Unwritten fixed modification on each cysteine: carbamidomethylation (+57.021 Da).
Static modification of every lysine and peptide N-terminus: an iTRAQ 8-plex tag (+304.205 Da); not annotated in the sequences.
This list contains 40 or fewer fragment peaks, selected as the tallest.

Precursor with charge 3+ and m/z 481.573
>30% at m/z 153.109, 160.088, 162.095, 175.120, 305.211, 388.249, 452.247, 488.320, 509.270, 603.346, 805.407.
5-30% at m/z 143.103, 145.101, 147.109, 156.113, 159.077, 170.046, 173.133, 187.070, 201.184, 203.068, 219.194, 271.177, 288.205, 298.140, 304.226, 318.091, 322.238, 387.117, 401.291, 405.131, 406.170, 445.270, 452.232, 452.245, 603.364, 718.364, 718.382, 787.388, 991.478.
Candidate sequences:
- M[+15.9949]GESDDSILR, 99%
Modifications: oxidation on M1; Molecular formula: C51[13C]7H99N16[15N]O23S; Calculated monoisotopic mass: 1441.7026 Da; Intensity explained: 55%; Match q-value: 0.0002
Annotation:
ion	m/z
y1	175.120
y2	288.205
y3	401.291
y4	488.320
y5	603.346
y6	718.364
y7	805.407
y9	991.478
b1	452.247
b2	509.270
y2-NH3	271.177
y7-H2O	787.388
b2-CH4SO	445.270
internal GE-CO	159.077
internal GE	187.070
internal SD	203.068
tag ion	305.211

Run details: Sample from Mus musculus. Recorded for this sample: material: cultured fibroblast cells; time: 24 h treatment; medium: DMEM with 10% fetal bovine serum; mixed in run: normal NIH-3T3 and Ras-transformed NIH-3T3 cells treated with vehicle (DMSO), geldanamycin, PU-H71 or pochoxime A. The peptides result from digestion with trypsin. What were the spectra measured on? TripleTOF 5600.